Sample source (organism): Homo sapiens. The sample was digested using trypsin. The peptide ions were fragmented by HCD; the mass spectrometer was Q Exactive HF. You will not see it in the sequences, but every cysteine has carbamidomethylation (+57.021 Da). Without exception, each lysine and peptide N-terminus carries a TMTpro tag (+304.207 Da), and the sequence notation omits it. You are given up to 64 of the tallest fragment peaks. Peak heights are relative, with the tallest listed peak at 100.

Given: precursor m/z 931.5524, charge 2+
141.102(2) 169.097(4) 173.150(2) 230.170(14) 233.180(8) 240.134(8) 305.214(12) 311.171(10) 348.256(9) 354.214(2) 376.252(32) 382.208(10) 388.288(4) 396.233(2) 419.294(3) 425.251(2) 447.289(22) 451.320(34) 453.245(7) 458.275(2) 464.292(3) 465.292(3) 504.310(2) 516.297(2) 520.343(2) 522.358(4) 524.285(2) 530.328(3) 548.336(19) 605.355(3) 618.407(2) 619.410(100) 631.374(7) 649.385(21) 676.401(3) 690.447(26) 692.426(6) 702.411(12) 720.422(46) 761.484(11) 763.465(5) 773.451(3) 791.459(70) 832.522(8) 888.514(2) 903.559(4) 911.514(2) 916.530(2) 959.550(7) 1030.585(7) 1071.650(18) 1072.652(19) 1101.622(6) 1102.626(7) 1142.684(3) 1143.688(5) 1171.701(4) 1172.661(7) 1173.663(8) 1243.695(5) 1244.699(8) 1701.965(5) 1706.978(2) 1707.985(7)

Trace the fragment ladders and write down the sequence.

The precursor, m/z 931.5524 with charge state 2+, has neutral mass 1861.090 Da.

y series, C-terminal residue first, counted from water plus a proton (19.018):
y1 451.320: +432.302 = K(+304.21)
y2 522.358: +71.038 = A
y3 619.410: +97.052 = P
y4 690.447: +71.037 = A
y5 761.484: +71.037 = A
y6 832.522: +71.038 = A
y7 903.559: +71.037 = A
y9 1071.650: +168.091 = perhaps A + P (order unknown)
y10 1142.684: +71.034 = A
The last y ion falls 719.41 short of MH+, which corresponds to a gap that this step does not resolve

Start at 1.007 (a proton) and follow the b series from the N-terminus:
b1 376.252: +375.245 = A with the terminal +304.21
b2 447.289: +71.037 = A
b3 548.336: +101.047 = T
b4 649.385: +101.049 = T
b5 720.422: +71.037 = A
b6 791.459: +71.037 = A
b7 888.514: +97.055 = P
b8 959.550: +71.036 = A
b9 1030.585: +71.035 = A
b10 1101.622: +71.037 = A
b11 1172.661: +71.039 = A
b12 1243.695: +71.034 = A
Step from the last b ion to MH+ less water: 600.39 = a gap that this step does not resolve

The spectrum is assigned to AATTAAPAAAAAPAK, calculated mass 1861.092 Da.

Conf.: 99%
Peaks accounted for:
| m/z | ion |
|---|---|
| 141.10 | AP-28 internal |
| 169.10 | AP internal |
| 240.13 | AAP internal |
| 305.21 | intact tag |
| 311.17 | AAPA internal |
| 348.26 | a1 |
| 376.25 | b1 |
| 382.21 | PAAAA internal |
| 419.29 | a2 |
| 447.29 | b2 |
| 451.32 | y1 |
| 453.25 | PAAAAA internal |
| 520.34 | a3 |
| 522.36 | y2 |
| 530.33 | b3-18 |
| 548.34 | b3 |
| 619.41 | y3 |
| 631.37 | b4-18 |
| 649.39 | b4 |
| 690.45 | y4 |
| 692.43 | a5 |
| 702.41 | b5-18 |
| 720.42 | b5 |
| 761.48 | y5 |
| 763.47 | a6 |
| 773.45 | b6-18 |
| 791.46 | b6 |
| 832.52 | y6 |
| 888.51 | b7 |
| 903.56 | y7 |
| 959.55 | b8 |
| 1030.59 | b9 |
| 1071.65 | y9 |
| 1072.65 | y9 M+1 |
| 1101.62 | b10 |
| 1102.63 | b10 M+1 |
| 1142.68 | y10 |
| 1172.66 | b11 |
| 1173.66 | b11 M+1 |
| 1243.70 | b12 |
| 1244.70 | b12 M+1 |